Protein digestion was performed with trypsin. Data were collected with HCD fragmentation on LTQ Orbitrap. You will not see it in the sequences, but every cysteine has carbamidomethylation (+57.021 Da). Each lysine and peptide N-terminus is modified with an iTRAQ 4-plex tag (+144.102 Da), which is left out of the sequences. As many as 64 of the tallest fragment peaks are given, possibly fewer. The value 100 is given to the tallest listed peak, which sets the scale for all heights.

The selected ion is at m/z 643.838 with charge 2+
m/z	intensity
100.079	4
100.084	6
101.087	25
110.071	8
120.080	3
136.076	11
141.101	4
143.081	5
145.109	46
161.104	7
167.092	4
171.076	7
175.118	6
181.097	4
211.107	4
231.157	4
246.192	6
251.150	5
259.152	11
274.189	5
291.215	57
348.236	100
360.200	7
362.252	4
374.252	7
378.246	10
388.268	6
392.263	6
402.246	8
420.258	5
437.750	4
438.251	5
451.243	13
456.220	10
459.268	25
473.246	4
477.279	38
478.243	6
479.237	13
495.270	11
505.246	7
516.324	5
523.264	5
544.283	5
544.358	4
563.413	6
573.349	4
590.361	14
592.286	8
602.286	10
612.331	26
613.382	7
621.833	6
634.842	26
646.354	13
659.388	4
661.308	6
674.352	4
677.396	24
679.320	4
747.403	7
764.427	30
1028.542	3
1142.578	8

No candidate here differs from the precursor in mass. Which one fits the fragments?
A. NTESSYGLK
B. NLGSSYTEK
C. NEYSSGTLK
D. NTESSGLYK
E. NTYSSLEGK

Choice E (NTYSSLEGK).

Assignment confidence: 0.90
Ion assignments: 291.215 = y1+, 348.236 = y2+, 477.279 = y3+, 590.361 = y4+, 677.396 = y5+, 764.427 = y6+, 1028.542 = y8+, 259.152 = b1+, 360.200 = b2+, 523.264 = b3+, 274.189 = y1-NH3+, 459.268 = y3-H2O+, 659.388 = y5-H2O+, 747.403 = y6-NH3+, 592.286 = b4-H2O+, 679.320 = b5-H2O+, 231.157 = a1+, 495.270 = a3+, 634.842 = prec-H2O++, 136.076 = Imm-Y, 145.109 = cleaved tag